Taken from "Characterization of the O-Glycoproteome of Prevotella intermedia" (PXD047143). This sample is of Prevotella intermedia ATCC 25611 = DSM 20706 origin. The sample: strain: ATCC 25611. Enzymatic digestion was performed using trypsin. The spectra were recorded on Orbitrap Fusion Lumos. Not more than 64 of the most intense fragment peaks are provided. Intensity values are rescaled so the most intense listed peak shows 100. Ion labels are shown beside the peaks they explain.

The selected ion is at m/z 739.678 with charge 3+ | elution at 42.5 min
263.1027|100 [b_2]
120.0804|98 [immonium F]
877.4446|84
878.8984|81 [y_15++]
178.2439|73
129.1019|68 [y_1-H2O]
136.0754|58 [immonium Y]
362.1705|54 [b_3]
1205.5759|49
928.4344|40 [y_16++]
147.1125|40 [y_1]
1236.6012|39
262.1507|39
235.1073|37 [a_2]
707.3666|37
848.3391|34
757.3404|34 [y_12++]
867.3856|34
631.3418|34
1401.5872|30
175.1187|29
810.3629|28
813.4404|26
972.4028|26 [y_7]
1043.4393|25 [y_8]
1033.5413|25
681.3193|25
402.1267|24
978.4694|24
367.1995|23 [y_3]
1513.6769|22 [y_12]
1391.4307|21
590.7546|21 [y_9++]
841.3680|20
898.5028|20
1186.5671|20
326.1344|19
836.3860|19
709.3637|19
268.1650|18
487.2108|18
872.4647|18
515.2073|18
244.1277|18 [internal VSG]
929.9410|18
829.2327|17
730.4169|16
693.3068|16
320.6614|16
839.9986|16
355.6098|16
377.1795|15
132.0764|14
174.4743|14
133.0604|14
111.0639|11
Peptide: FDVVSGVIGYHAFVC(+119.00)HGYK (high)
Share of listed intensity explained: 42%; Order not fixed by the main ion series: F1-D2, S5-V7, I8-Y10, F13-H16, G17-Y18